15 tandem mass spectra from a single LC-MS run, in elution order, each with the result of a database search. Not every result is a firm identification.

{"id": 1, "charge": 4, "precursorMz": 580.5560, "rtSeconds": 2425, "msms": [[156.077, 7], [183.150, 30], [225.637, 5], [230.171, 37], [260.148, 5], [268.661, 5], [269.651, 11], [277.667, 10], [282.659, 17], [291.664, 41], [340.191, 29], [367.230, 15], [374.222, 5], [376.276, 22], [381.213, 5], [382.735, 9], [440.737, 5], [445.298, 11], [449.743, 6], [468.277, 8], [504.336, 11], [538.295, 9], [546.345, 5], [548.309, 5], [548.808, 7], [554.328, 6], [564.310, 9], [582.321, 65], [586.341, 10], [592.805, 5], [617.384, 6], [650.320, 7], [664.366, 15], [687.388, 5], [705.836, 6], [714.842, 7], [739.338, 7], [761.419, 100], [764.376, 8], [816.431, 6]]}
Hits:
1. (+229.16)-HTNPIVEN(+0.98)GQTHPC(+57.02)QK(+229.16) (prob. 98%)
Modifications: a TMT 6/10/11-plex tag on the N-terminus, deamidation on N8, carbamidomethylation on C14 and a TMT 6/10/11-plex tag on K16
Chemical formula: C93[13C]8H161N27[15N]2O31S
Backbone bonds with an ion: 13 of 15
Interpreted peaks:
b(2)-H2O++	225.637
tag ion	230.171
b(3)-H2O++	282.659
b(3)++	291.664
b(4)++	340.191
b(1)	367.230
y(1)	376.276
y(4)++	381.213
y(5)++	449.743
b(2)	468.277
y(2)	504.336
a(3)	554.328
b(3)-H2O	564.310
b(3)	582.321
y(8)++	592.805
y(9)++	650.320
y(3)	664.366
y(10)-H2O++	705.836
y(10)++	714.842
y(4)	761.419
y(11)++	764.376

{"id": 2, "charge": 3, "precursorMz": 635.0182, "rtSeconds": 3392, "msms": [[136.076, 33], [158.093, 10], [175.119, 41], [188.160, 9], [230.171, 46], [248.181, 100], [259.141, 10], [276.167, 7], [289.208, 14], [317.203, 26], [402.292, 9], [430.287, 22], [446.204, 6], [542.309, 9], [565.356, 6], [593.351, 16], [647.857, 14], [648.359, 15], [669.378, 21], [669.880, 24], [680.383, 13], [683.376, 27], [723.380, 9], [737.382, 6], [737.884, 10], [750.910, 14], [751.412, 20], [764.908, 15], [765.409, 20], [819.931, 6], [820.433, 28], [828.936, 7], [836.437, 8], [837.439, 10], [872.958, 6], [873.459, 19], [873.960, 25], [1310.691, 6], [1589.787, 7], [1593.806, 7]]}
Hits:
1. (+229.16)-SLYSALFD(+57.02)WIVFR (prob. 65%)
Interpreted peaks:
imm Y	136.076
y(1)-NH3	158.093
y(1)	175.119
tag ion	230.171
a(1)	289.208
b(1)	317.203
a(2)	402.292
b(2)	430.287
a(3)	565.356
b(3)	593.351
b(4)	680.383
y(11)++	737.382
y(11)++ iso1	737.884
y(10)	1310.691

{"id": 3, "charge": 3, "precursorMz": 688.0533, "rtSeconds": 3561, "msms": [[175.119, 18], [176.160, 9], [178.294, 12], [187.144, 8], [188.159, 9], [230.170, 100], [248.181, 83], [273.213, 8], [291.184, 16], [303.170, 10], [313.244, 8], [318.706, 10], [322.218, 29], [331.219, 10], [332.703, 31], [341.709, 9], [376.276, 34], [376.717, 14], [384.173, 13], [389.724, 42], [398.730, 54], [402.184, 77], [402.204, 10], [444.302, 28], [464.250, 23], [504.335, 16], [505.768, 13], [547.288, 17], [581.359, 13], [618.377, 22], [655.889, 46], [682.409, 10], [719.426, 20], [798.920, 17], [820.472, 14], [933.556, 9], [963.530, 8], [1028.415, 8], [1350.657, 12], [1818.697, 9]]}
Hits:
1. (+229.16)-TLHTNMTTLTTNQK(+229.16) (prob. 99%)
Modifications: a TMT 6/10/11-plex tag on the N-terminus and a TMT 6/10/11-plex tag on K14
Chemical formula: C82[13C]8H154N22[15N]2O28S
Backbone bonds with an ion: 12 of 13
Interpreted peaks:
tag ion	230.170
b(3)++	291.184
b(1)	331.219
b(4)-H2O++	332.703
b(4)++	341.709
y(1)	376.276
b(5)-H2O++	389.724
b(5)++	398.730
b(2)	444.302
b(6)++	464.250
y(2)	504.335
b(7)-H2O++	505.768
b(3)	581.359
y(3)	618.377
b(4)	682.409
y(4)	719.426
y(5)	820.472
y(6)	933.556

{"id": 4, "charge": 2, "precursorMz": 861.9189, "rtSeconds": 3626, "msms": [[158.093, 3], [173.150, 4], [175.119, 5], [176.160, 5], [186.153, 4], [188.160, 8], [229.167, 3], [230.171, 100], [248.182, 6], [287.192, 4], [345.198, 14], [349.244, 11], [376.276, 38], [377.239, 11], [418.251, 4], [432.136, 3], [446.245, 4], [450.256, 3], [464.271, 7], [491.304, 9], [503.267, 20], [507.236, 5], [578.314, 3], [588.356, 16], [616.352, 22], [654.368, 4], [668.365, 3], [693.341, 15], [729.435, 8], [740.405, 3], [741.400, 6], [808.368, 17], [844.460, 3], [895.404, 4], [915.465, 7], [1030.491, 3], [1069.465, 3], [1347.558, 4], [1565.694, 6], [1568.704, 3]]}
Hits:
1. (+229.16)-FSNDDSSSYDK(+229.16) (prob. 99%)
Modifications: a TMT 6/10/11-plex tag on the N-terminus and a TMT 6/10/11-plex tag on K11
Chemical formula: C68[13C]8H113N15[15N]2O28
Backbone bonds with an ion: 10 of 10
Interpreted peaks:
tag ion	230.171
a(1)	349.244
y(1)	376.276
b(1)	377.239
internal SNDD	432.136
b(2)	464.271
y(2)	491.304
y(7)-NH3++	507.236
b(3)	578.314
y(3)	654.368
b(4)	693.341
y(4)	741.400
b(5)	808.368
b(6)	895.404
y(6)	915.465
y(7)	1030.491
b(8)	1069.465
b(10)	1347.558

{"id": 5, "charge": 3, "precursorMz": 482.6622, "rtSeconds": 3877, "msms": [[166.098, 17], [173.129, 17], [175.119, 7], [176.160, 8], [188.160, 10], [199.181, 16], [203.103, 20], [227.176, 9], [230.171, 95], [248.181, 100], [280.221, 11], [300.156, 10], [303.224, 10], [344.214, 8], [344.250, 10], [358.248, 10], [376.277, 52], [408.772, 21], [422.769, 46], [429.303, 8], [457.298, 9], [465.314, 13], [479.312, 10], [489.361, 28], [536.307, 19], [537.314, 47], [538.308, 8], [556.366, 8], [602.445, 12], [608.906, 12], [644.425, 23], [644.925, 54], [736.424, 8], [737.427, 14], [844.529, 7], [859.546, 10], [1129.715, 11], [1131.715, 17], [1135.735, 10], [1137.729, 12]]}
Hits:
1. (+229.16)-K(+229.16)GAQ(+0.98)IIK(+229.16) (prob. 90%)
2. (+229.16)-AEGK(+229.16)IIK(+229.16) (prob. 5%)
Modifications: a TMT 6/10/11-plex tag on the N-terminus, a TMT 6/10/11-plex tag on K1, deamidation on Q4 and a TMT 6/10/11-plex tag on K7
Chemical formula: C58[13C]12H123N12[15N]3O16
Backbone bonds with an ion: 5 of 6
Interpreted peaks for the first candidate:
tag ion	230.171
b(3)++	358.248
y(1)	376.277
b(4)++	422.769
b(5)++	479.312
y(2)	489.361
y(3)	602.445
b(4)	844.529
y(6)	859.546

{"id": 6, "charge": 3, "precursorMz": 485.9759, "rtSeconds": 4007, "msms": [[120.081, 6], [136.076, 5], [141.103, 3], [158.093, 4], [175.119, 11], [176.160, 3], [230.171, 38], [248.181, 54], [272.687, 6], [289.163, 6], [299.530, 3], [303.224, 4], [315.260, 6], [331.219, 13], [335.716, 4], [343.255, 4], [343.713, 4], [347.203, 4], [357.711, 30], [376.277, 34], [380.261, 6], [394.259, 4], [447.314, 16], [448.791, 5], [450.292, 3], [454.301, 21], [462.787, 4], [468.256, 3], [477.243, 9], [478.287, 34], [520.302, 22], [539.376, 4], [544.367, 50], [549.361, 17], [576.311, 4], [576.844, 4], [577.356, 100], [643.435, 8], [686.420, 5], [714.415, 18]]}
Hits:
1. (+229.16)-TFVHVVPAK(+229.16) (prob. 99%)
Modifications: a TMT 6/10/11-plex tag on the N-terminus and a TMT 6/10/11-plex tag on K9
Chemical formula: C64[13C]8H116N14[15N]2O15
Backbone bonds with an ion: 8 of 8
Interpreted peaks:
imm F	120.081
tag ion	230.171
y(3)++	272.687
a(1)	303.224
b(1)	331.219
b(4)++	357.711
y(1)	376.277
y(2)	447.314
a(2)	450.292
b(2)	478.287
y(3)	544.367
a(3)	549.361
b(3)	577.356
y(4)	643.435
a(4)	686.420
b(4)	714.415

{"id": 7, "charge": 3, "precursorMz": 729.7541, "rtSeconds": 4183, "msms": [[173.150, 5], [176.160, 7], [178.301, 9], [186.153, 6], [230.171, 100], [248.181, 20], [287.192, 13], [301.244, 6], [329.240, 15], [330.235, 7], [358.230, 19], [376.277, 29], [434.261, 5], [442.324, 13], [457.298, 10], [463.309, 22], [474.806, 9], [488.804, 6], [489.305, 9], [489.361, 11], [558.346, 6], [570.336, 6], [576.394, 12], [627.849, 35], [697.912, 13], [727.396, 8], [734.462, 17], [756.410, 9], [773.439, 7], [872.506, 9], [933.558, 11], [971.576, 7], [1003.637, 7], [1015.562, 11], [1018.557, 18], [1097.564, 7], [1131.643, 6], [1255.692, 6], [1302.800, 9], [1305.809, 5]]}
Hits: unknown

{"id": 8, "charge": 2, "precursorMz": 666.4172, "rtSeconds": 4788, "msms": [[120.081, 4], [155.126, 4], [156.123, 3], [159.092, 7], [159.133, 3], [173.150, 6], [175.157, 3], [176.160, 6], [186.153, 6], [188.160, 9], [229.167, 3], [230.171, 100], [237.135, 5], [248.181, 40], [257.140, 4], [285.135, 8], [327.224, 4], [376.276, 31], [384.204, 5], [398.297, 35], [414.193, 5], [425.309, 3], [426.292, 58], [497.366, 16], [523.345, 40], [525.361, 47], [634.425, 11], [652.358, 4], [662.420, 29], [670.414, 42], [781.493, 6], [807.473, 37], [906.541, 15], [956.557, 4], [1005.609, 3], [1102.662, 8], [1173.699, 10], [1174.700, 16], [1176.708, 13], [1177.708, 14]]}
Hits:
1. (+229.16)-PVVHFFK(+229.16) (prob. 99%)
Modifications: a TMT 6/10/11-plex tag on the N-terminus and a TMT 6/10/11-plex tag on K7
Chemical formula: C61[13C]8H104N12[15N]2O12
Backbone bonds with an ion: 6 of 6
Interpreted peaks:
imm F	120.081
tag ion	230.171
internal VH	237.135
internal HF-CO	257.140
internal HF	285.135
b(1)	327.224
y(1)	376.276
internal VHF	384.204
a(2)	398.297
b(2)	426.292
a(3)	497.366
y(2)	523.345
b(3)	525.361
a(4)	634.425
b(4)	662.420
y(3)	670.414
y(4)	807.473
y(5)	906.541
b(6)	956.557
y(6)	1005.609

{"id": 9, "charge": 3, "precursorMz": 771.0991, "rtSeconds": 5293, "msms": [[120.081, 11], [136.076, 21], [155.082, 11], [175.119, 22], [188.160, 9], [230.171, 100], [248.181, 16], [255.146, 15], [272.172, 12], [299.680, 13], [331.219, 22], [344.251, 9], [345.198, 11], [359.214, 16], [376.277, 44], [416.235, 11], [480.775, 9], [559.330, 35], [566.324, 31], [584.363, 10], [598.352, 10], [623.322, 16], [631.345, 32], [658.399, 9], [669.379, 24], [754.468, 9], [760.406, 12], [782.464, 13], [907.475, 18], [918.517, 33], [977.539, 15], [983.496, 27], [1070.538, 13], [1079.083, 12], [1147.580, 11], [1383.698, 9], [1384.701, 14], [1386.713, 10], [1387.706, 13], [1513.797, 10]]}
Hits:
1. (+229.16)-EGPVGLP(+15.99)GIDGRPGPIGPAGPR (prob. 35%)
Interpreted peaks:
y(1)	175.119
tag ion	230.171
y(2)-NH3	255.146
y(2)	272.172
a(1)	331.219
b(1)	359.214
b(2)	416.235
y(12)++	566.324
b(5)	669.379
a(6)	754.468
b(6)	782.464
y(10)	918.517

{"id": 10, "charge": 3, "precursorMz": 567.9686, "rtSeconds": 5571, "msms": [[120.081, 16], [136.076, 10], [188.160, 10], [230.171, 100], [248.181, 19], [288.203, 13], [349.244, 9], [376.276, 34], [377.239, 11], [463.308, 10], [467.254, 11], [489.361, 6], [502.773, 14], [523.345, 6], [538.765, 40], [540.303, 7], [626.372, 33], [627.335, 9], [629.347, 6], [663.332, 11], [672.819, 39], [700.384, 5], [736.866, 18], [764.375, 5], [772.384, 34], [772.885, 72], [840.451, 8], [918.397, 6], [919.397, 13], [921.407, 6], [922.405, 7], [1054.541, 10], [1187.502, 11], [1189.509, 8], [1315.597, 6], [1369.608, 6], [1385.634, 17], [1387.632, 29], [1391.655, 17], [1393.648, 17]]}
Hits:
1. (+229.16)-FYSVNVDYSK(+229.16) plus a sodium ion in place of a proton (+21.982 Da), site not determined (prob. 90%)
Interpreted peaks:
imm F	120.081
imm Y	136.076
tag ion	230.171
a(1)	349.244
y(1)	376.276
b(1)	377.239
y(2)	463.308
b(2)	540.303
y(3)	626.372
b(3)	627.335
y(9)++	663.332
b(5)	840.451

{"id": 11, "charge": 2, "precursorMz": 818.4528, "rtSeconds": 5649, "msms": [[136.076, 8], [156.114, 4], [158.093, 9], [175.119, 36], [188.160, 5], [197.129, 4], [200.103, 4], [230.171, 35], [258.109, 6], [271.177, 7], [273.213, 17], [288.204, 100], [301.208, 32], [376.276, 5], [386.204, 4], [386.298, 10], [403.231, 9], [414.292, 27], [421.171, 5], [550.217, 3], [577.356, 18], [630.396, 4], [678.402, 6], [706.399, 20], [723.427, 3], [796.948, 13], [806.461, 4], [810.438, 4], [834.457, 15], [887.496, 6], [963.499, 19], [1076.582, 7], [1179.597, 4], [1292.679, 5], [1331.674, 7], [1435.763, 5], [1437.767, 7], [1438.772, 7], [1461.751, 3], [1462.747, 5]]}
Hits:
1. (+229.16)-ALYEQEIRDLR isolated at M+1 (prob. 85%)
Modifications: a TMT 6/10/11-plex tag on the N-terminus
Chemical formula: C69[13C]4H120N19[15N]O22
Backbone bonds with an ion: 10 of 10
Interpreted peaks:
imm Y	136.076
y(1)-NH3	158.093
y(1)	175.119
tag ion	230.171
internal EQ	258.109
y(2)-NH3	271.177
a(1)	273.213
y(2)	288.204
b(1)	301.208
y(3)-NH3	386.204
a(2)	386.298
y(3)	403.231
b(2)	414.292
internal YEQ	421.171
internal YEQE	550.217
b(3)	577.356
a(4)	678.402
b(4)	706.399
a(5)	806.461
b(5)	834.457
b(6)	963.499
b(7)	1076.582

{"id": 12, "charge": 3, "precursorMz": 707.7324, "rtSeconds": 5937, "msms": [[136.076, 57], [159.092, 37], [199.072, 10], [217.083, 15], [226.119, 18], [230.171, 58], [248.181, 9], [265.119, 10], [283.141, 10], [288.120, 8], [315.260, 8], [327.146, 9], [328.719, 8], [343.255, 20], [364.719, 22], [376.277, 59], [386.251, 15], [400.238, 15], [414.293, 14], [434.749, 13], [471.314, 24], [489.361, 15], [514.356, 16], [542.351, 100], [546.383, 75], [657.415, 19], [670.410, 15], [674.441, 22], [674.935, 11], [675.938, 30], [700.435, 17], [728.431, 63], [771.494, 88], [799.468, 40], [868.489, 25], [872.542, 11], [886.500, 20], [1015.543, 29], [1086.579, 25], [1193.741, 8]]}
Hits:
1. (+229.16)-LAGAWASEAYTPQGLK(+229.16) (prob. 99%)
Modifications: a TMT 6/10/11-plex tag on the N-terminus and a TMT 6/10/11-plex tag on K16
Chemical formula: C92[13C]8H155N21[15N]2O27
Backbone bonds with an ion: 15 of 15
Interpreted peaks:
imm Y	136.076
imm W	159.092
internal SE-H2O	199.072
internal SE	217.083
internal PQ	226.119
tag ion	230.171
internal YT	265.119
internal PQG	283.141
internal ASE	288.120
a(1)	315.260
b(1)	343.255
y(1)	376.277
y(5)++	386.251
b(2)	414.293
b(3)	471.314
y(2)	489.361
a(4)	514.356
b(4)	542.351
y(3)	546.383
y(4)-NH3	657.415
y(4)	674.441
a(5)	700.435
b(5)	728.431
y(5)	771.494
b(6)	799.468
b(7)-H2O	868.489
y(6)	872.542
b(7)	886.500
b(8)	1015.543
b(9)	1086.579

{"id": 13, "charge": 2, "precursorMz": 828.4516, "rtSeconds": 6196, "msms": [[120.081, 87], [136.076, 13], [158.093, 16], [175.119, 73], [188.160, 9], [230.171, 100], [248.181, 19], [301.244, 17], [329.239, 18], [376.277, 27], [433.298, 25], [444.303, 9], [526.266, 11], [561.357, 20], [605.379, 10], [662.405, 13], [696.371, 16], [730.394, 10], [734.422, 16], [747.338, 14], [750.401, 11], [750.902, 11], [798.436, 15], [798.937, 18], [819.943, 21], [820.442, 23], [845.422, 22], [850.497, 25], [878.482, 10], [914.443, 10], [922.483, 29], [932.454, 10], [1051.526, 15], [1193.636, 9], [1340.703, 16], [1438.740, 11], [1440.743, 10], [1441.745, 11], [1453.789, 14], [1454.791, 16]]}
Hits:
1. (+229.16)-VQSLQDEVAFLR with a sodium ion in place of a proton (+21.982 Da) (unlocalised) (prob. 40%)
Interpreted peaks:
imm F	120.081
y(1)-NH3	158.093
y(1)	175.119
tag ion	230.171
a(1)	301.244
b(1)	329.239
y(5)	605.379
y(6)	734.422
p-NH3++	819.943
p-NH3++ iso1	820.442
b(6)	922.483
b(7)	1051.526

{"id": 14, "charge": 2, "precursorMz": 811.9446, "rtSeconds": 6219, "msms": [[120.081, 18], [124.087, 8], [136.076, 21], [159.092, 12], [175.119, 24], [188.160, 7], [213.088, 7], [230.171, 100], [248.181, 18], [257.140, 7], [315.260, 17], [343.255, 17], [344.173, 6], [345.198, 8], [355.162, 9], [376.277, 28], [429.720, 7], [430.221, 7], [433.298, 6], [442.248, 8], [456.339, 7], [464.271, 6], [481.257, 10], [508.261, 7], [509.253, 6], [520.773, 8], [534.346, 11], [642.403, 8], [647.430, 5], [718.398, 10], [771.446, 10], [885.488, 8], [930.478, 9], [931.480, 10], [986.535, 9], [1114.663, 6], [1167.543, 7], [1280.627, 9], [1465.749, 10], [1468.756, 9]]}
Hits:
1. (+229.16)-ILGEENTYLWR (prob. 99%)
Modifications: a TMT 6/10/11-plex tag on the N-terminus
Chemical formula: C72[13C]4H116N17[15N]O21
Backbone bonds with an ion: 7 of 10
Interpreted peaks:
imm Y	136.076
imm W	159.092
y(1)	175.119
tag ion	230.171
a(1)	315.260
b(1)	343.255
y(2)-NH3	344.173
b(2)	456.339
b(4)	642.403
b(5)	771.446
b(6)	885.488
b(7)	986.535
y(9)	1167.543
y(10)	1280.627

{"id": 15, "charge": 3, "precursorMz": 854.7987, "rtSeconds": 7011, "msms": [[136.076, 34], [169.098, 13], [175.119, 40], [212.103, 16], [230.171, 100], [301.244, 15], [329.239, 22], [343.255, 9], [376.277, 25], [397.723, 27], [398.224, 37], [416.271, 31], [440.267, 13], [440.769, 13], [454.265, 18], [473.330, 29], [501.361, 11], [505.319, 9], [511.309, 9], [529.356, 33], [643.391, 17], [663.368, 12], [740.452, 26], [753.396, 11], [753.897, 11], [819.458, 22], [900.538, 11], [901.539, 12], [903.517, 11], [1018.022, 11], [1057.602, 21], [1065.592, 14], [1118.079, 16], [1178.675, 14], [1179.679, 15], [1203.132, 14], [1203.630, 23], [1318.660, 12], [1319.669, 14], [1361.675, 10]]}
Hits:
1. (+229.16)-VSLPNYPAIPSDATLEIQNLR plus a sodium ion in place of a proton (+21.982 Da), site not determined (prob. 40%)
Interpreted peaks:
imm Y	136.076
y(1)	175.119
tag ion	230.171
a(1)	301.244
b(1)	329.239
b(2)	416.271
a(3)	501.361
b(3)	529.356
y(5)	643.391
b(5)	740.452
b(6)	903.517
y(9)	1057.602
y(12)-NH3	1361.675

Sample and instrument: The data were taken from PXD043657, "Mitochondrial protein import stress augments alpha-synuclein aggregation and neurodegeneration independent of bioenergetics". Derived from Mus musculus. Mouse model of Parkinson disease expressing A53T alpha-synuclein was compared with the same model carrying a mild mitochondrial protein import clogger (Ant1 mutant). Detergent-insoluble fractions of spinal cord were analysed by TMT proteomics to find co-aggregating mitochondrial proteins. Protein cleavage by trypsin. For these measurements the instrument was Orbitrap Fusion Lumos.